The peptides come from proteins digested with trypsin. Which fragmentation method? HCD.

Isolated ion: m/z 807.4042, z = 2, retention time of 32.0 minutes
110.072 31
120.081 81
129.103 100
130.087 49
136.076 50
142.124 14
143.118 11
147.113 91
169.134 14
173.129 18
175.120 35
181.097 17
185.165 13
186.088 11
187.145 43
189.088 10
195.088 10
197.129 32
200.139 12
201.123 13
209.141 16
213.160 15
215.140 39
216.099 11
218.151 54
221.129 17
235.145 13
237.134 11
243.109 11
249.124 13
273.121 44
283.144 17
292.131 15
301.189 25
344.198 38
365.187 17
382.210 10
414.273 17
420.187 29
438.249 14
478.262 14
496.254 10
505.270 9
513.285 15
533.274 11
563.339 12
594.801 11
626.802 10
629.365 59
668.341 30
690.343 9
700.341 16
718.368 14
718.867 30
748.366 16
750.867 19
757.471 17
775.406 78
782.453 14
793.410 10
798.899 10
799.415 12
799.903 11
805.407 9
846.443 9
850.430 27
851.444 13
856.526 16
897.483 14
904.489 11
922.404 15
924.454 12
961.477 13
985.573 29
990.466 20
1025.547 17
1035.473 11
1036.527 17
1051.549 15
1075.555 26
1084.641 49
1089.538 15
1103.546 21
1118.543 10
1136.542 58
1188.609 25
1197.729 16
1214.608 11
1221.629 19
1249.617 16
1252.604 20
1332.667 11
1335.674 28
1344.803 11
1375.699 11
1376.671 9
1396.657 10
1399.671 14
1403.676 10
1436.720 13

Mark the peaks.
immonium F = 120.081; y1-18 = 129.103; y1-17 = 130.087; immonium Y = 136.076; y1 = 147.113; a2 = 187.145; b2-18 = 197.129; y2-18 = 200.139; y2-17 = 201.123; b2 = 215.140; y2 = 218.151; y3-64 = 301.189; b3-18 = 344.198; y3 = 365.187; y4-64 = 414.273; y4 = 478.262; y10-64^2 = 594.801; y10^2 = 626.802; y11-64^2 = 668.341; y6 = 690.343; y11^2 = 700.341; y12-64^2 = 718.867; y12^2 = 750.867; p-64^2 = 775.406; y7-64 = 782.453; p-17^2 = 798.899; y7 = 846.443; y8-64 = 897.483; b7 = 924.454; y8 = 961.477; y9 = 1089.538; b9-18 = 1118.543; b9 = 1136.542; y10-64 = 1188.609; a10 = 1221.629; b10 = 1249.617; y10 = 1252.604; b11-64 = 1332.667; y11-64 = 1335.674; b11 = 1396.657; y11 = 1399.671; y12-64 = 1436.720

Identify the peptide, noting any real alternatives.
ITFYQDRPDIM[+15.9949]AK
Confidence in the match: confident, 99%

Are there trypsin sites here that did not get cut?
It has none.

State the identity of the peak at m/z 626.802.
The peak at m/z 626.802 is y10^2: the last 10 residues (YQDRPDIMAK), charge 2+.